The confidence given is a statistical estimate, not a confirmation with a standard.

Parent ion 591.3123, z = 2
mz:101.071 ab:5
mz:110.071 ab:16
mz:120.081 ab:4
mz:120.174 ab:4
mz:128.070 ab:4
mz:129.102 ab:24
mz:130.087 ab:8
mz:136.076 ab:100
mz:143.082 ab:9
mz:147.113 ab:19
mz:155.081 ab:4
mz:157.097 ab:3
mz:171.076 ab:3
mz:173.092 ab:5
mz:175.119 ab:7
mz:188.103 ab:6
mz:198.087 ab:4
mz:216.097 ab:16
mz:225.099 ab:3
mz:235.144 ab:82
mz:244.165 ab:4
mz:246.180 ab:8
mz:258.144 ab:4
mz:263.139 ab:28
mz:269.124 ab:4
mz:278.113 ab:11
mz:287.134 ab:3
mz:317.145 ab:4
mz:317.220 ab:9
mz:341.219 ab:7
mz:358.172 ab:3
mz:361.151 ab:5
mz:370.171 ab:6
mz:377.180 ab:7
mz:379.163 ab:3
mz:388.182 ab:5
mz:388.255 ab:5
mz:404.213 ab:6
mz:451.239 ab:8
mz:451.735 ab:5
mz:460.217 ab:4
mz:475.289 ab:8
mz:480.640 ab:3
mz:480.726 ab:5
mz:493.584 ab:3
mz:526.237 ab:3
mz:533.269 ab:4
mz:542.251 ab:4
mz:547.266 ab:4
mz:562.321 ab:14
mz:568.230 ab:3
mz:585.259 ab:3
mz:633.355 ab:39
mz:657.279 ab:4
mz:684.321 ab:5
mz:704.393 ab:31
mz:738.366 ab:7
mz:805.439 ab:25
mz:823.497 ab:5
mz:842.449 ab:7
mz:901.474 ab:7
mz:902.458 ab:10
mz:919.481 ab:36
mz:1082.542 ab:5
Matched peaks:
129.102: y1-H2O
130.087: y1-NH3
136.076: Imm-Y
143.082: internal AA
147.113: y1
155.081: internal TA-H2O
173.092: internal TA
188.103: internal NT-CO
198.087: internal NT-H2O
216.097: internal NT
235.144: a2
246.180: y2
263.139: b2
269.124: internal NTA-H2O
278.113: internal YN
287.134: internal NTA
317.145: internal AASS
317.220: y3
358.172: internal NTAA
361.151: internal YNT-H2O
377.180: b3
379.163: internal YNT
388.255: y4
451.239: y10-H2O 2+
451.735: y10-NH3 2+
460.217: b4-H2O
475.289: y5
533.269: y11-NH3 2+
562.321: y6
633.355: y7
704.393: y8
805.439: y9
901.474: y10-H2O
902.458: y10-NH3
919.481: y10
1082.542: y11
Suggested sequence: VYNTAASSAAVK (high)
Mods: none
Elemental formula: C51H84N14O18
Calculated mass: 1180.6088 Da
Precursor error: +1.1 ppm
Explained intensity: 80%
Bond coverage: 11 of 11
Protein: Gag protein (gag, Q967T6)
Measured neutral mass: 1180.610 Da
Order not shown by the fragments: none

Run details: The sample derives from Drosophila melanogaster. The protein sample was treated with trypsin for digestion. Setup: Q Exactive, HCD.